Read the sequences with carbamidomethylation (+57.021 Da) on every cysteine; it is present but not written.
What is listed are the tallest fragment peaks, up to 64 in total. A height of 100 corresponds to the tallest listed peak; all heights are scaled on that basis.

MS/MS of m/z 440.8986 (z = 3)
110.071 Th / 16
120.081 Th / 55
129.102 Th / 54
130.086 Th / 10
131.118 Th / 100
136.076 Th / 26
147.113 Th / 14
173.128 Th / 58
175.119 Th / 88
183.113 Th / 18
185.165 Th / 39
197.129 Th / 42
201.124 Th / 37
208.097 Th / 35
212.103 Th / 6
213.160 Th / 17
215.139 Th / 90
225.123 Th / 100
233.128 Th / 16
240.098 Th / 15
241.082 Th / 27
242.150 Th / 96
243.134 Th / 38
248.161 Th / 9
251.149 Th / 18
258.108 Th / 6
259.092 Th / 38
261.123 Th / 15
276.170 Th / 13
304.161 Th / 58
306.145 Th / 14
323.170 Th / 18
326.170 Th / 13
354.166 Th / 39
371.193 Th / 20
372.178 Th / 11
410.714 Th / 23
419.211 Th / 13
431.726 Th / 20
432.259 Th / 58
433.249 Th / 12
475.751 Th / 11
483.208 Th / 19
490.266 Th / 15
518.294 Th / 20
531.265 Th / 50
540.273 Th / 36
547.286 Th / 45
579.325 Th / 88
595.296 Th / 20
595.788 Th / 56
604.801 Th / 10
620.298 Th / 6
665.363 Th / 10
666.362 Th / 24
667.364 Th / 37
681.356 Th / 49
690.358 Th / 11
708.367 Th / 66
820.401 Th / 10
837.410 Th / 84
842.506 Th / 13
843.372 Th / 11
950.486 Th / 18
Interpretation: LQELEEFKER
Chance of being right: 0.90
Could also be: LQEIEEFKER - 0.10
Error: +1.4 ppm
Share of listed intensity explained: 57%
Cleavages seen: 8 of 9
Neutral mass: 1319.674 Da
Peak annotations (best match): 120.08 (imm F) | 175.12 (y1) | 215.14 (internal EL-CO) | 225.12 (b2-NH3) | 240.10 (internal QE-H2O) | 241.08 (internal EE-H2O) | 242.15 (b2) | 243.13 (internal EL) | 258.11 (internal QE) | 259.09 (internal EE) | 276.17 (internal FK) | 304.16 (y2) | 354.17 (b3-NH3) | 371.19 (b3) | 372.18 (internal ELE) | 419.21 (y6^2) | 432.26 (y3) | 475.75 (y7^2) | 531.27 (y8-H2O^2) | 540.27 (y8^2) | 579.33 (y4) | 595.30 (y9-H2O^2) | 595.79 (y9-NH3^2) | 690.36 (y5-H2O) | 708.37 (y5) | 837.41 (y6) | 950.49 (y7)

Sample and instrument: Species of origin: Homo sapiens. Dissociation method: HCD.